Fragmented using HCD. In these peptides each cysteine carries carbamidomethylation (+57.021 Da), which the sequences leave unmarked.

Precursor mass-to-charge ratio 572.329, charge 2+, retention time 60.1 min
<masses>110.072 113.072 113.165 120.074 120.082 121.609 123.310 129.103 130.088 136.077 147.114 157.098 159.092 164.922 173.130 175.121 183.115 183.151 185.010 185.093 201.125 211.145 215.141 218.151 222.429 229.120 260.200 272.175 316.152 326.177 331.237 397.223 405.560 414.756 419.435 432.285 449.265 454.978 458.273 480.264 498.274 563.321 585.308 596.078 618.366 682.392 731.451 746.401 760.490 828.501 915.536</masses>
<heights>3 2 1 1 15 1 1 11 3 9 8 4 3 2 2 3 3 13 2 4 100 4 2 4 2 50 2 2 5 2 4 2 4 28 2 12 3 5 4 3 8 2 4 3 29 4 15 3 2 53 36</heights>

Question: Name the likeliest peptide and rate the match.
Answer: DLSPLWTLAK
ID confidence: secure, 99%
Other candidates: none close

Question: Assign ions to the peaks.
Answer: y1-H2O = 129.103, y1-NH3 = 130.088, y1 = 147.114, int. SP-CO = 157.098, W immonium = 159.092, int. PL-CO = 183.151, int. SP = 185.093, a2 = 201.125, int. PL = 211.145, int. TL = 215.141, y2 = 218.151, b2 = 229.120, b3 = 316.152, y3 = 331.237, int. PLW = 397.223, y7 2+ = 414.756, y4 = 432.285, y8-H2O 2+ = 449.265, y8 2+ = 458.273, int. PLWT = 498.274, prec-H2O 2+ = 563.321, y5 = 618.366, int. PLWTLA = 682.392, y6 = 731.451, y7 = 828.501, y8 = 915.536

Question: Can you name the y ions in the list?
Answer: y1, y2, y3, y4, y5, y6, y7 and y8.

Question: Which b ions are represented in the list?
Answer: b2 and b3.

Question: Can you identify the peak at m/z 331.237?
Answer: The ion at m/z 331.237 is y3, corresponding to the last 3 residues (LAK), charge 1+.

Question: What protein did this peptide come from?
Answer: Galactoside alpha-(1,2)-fucosyltransferase 1 (FUT1, P19526), residues 355 to 364.